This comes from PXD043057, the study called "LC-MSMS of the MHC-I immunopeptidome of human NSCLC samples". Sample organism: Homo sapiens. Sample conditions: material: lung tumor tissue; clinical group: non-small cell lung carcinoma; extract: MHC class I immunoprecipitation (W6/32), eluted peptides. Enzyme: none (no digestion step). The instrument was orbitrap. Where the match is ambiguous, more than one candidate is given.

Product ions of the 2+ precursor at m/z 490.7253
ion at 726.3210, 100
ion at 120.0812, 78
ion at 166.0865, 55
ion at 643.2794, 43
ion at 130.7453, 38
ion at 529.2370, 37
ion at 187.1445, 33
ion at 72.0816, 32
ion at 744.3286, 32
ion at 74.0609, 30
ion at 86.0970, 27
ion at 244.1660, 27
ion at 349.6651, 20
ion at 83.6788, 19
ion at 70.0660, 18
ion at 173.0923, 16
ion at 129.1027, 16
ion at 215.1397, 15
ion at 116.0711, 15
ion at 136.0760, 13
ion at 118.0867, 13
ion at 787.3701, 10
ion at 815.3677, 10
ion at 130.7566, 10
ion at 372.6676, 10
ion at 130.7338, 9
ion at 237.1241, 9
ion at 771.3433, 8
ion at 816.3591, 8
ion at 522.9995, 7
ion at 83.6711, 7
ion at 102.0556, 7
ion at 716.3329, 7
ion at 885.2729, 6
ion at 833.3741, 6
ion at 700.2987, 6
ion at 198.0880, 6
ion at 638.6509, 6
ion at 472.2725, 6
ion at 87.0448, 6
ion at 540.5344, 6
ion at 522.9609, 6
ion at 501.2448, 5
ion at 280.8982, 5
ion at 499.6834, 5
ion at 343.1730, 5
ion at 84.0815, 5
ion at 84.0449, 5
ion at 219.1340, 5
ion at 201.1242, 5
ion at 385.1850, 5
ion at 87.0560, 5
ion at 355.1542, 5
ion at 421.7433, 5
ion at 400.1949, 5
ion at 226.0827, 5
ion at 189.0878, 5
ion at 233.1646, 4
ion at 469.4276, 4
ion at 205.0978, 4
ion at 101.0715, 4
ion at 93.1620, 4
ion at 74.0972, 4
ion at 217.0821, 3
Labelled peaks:
74.0609,immonium T
84.0449,immonium E-H2O
87.0560,immonium N
102.0556,immonium E
120.0812,immonium F
166.0865,y(1)
173.0923,int TA
237.1241,y(2)
343.1730,b(3)
372.6676,b(7)++
400.1949,b(4)
501.2448,a(5)
529.2370,b(5)
643.2794,b(6)
716.3329,a(7)
726.3210,b(7)-H2O
744.3286,b(7)
787.3701,a(8)
815.3677,b(8)
Rank 1: RADGENTAF
Confidence: confident, 99%
Modified residues: none
Chemical formula: C40H61N13O16
Calculated monoisotopic mass: 979.4359 Da
Precursor mass error: +0.1 ppm
Share of listed intensity explained: 50%
Backbone bonds with an ion: 6 of 8
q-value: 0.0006
Protein's organism: Homo sapiens
Neutral mass: 979.436 Da
Order taken from the database: R1-D3